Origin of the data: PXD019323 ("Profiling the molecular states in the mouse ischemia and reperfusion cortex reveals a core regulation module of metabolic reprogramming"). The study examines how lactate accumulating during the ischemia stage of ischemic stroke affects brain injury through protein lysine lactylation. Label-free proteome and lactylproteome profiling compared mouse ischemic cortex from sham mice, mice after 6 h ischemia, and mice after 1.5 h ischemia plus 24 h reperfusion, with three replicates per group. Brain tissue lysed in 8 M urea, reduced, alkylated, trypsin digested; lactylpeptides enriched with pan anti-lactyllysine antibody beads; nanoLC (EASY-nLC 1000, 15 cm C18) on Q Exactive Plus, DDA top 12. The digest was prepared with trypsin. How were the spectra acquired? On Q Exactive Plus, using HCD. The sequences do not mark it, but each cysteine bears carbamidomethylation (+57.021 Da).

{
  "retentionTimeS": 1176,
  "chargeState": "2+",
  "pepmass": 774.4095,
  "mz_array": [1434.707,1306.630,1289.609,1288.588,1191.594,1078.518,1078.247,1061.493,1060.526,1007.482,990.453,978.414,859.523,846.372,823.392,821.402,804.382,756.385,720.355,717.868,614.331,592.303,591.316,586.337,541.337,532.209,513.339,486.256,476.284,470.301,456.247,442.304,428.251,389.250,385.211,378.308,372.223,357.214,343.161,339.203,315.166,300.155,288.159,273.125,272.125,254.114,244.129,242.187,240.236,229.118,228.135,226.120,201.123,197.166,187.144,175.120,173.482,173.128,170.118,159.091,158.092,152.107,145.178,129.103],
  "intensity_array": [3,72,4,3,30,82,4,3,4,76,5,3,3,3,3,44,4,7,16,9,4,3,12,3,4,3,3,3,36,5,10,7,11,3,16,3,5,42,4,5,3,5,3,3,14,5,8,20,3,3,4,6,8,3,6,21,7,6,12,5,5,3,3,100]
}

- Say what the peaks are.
  y1-NH3 158.092 | imm. W 159.091 | y1 175.120 | internal-DI-CO 201.123 | internal-DI 229.118 | b2 242.187 | internal-KD 244.129 | internal-DIA 300.155 | b3-H2O 339.203 | b3 357.214 | y2-NH3 372.223 | y2 389.250 | internal-KDIA 428.251 | a4 442.304 | b4 470.301 | y3 476.284 | a5 513.339 | internal-WTED 532.209 | b5 541.337 | y4 591.316 | y11++ 717.868 | y5 720.355 | y6-NH3 804.382 | y6 821.402 | y7-NH3 990.453 | y7 1007.482 | y8-NH3 1061.493 | y8 1078.518 | y9 1191.594 | y10-NH3 1289.609 | y10 1306.630

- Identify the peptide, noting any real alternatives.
  IKDIAWTEDSK[hydroxyisobutyryl]R
Estimated confidence: probable, 90%

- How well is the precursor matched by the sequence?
  Computed m/z 774.4068, giving +3.4 ppm error.